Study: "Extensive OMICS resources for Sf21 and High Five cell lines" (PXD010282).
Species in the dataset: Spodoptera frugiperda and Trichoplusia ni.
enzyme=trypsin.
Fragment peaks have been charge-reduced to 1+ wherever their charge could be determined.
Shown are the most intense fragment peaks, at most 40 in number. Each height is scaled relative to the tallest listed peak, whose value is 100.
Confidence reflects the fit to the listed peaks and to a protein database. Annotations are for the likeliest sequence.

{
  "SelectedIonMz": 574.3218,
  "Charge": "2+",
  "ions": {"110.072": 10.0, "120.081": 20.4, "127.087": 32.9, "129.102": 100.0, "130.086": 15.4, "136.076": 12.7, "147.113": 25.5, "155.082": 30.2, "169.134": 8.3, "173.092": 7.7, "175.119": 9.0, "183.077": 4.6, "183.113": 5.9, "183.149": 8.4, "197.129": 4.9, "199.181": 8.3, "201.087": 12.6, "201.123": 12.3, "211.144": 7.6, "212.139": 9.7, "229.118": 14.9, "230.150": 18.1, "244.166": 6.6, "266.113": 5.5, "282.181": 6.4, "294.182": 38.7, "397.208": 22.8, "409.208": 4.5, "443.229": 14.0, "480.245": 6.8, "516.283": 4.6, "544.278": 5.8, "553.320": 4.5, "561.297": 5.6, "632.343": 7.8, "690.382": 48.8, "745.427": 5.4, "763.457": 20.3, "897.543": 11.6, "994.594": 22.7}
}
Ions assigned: 147.113 y1 +K, 294.182 y2 +F, 409.208 y3 +D, 480.245 y4 +A, 690.382 y6 +PL, 229.118 b2 +LD, 129.102 y1-18, 130.086 y1-17, 201.123 a2, 282.181 PLA internal, 397.208 PLAD internal, 544.278 PLADF internal, 120.081 imm(F)
Candidate sequences:
#1 LDTKPLADFK (0.99)
Mass error: +0.5 ppm
Backbone bonds with an ion: 6 of 9
Measured neutral mass: 1146.629 Da
Stretches of unproven order: L1-D2, T3-K4, P5-L6